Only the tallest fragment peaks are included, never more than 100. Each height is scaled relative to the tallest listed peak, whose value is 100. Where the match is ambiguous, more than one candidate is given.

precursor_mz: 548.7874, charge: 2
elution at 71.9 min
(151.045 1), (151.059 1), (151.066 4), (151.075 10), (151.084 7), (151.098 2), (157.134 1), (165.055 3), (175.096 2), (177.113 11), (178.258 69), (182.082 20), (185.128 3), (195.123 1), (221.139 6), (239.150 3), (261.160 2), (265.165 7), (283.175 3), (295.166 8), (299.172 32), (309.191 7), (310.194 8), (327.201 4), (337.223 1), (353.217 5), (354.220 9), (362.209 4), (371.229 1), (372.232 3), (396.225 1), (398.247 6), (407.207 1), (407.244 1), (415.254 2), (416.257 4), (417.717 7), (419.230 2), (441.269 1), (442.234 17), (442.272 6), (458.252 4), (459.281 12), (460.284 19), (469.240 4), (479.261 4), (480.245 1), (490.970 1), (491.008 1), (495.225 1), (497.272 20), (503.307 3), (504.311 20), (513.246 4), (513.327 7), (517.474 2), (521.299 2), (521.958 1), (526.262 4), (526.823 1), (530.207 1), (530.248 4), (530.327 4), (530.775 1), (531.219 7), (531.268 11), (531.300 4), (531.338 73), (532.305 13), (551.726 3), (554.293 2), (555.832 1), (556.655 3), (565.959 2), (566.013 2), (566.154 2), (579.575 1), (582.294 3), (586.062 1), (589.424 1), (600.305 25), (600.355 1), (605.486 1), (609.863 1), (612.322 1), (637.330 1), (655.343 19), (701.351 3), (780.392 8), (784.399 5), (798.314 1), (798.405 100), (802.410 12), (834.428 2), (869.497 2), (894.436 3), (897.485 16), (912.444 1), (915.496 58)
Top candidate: ALNPTGTFLY, almost certain, 99%
Mods: none
Chemical formula: C52H77N11O15
Mass error: +0.2 ppm
Bonds covered: 8 of 9
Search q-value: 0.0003
Observed mass: 1095.560 Da
Assignments: 157.134 a2 | 182.082 y1 | 185.128 b2 | 261.160 int. FL | 295.166 y2 | 299.172 b3 | 362.209 int. TFL | 396.225 b4 | 419.230 int. GTFL | 442.234 y3 | 479.261 b5-H2O | 480.245 b5-NH3 | 497.272 b5 | 554.293 b6 | 582.294 y5-H2O | 600.305 y5 | 637.330 b7-H2O | 655.343 b7 | 701.351 y6 | 780.392 y7-H2O | 784.399 b8-H2O | 798.405 y7 | 802.410 b8 | 894.436 y8-H2O | 897.485 b9-H2O | 912.444 y8 | 915.496 b9

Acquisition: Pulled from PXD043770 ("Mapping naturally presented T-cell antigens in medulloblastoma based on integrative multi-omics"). The sample was sourced from Homo sapiens. Experimental condition: material: brain tumor tissue; clinical group: medulloblastoma; extract: HLA class I immunoprecipitation (W6/32). Peptides analyzed as is, no protease digest. Instrument: Orbitrap Fusion Lumos; fragmentation: CID.